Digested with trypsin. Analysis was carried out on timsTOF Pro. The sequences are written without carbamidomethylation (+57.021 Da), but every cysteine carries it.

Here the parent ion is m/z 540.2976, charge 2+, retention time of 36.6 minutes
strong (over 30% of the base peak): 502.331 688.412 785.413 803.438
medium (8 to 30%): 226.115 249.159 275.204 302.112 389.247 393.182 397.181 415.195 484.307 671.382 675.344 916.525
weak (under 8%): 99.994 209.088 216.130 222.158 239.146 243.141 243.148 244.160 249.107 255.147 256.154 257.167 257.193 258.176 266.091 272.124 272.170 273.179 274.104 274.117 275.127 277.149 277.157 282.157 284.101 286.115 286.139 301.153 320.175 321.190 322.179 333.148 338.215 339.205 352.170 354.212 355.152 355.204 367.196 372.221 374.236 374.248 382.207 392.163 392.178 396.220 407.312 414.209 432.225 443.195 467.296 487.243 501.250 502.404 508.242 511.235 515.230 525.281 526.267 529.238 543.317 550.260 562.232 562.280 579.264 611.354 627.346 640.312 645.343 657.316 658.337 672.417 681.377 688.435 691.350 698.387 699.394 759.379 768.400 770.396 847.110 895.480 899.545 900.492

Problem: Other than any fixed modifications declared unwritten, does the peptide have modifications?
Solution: No, none.

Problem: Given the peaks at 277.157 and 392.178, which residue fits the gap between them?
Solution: The gap comes to 115.021. The residue that fits is aspartate (D), residue mass 115.027.

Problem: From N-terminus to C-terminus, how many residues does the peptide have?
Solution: It contains 8 residues.

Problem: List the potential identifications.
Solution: YLDWINKK (confident, 99%)

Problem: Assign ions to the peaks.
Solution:
275.204: y2
389.247: y3
502.331: y4
688.412: y5
803.438: y6
916.525: y7
277.157: b2
392.178: b3
691.350: b5
372.221: y3-NH3
671.382: y5-NH3
249.159: a2
274.117: int. DW-CO
302.112: int. DW
414.209: int. WIN
415.195: int. LDW
529.238: int. DWIN

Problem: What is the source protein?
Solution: trypsin (LOC113080849, A0A6P6NJP3, Carassius auratus), residues 691 to 698; number of other genes with the same peptide: 8.

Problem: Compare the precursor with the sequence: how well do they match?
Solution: The calculated m/z is 540.2978, so the error is -0.4 ppm.

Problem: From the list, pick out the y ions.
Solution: y2, y3, y4, y5, y6 and y7.

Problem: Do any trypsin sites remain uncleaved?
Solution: 1, namely after K7.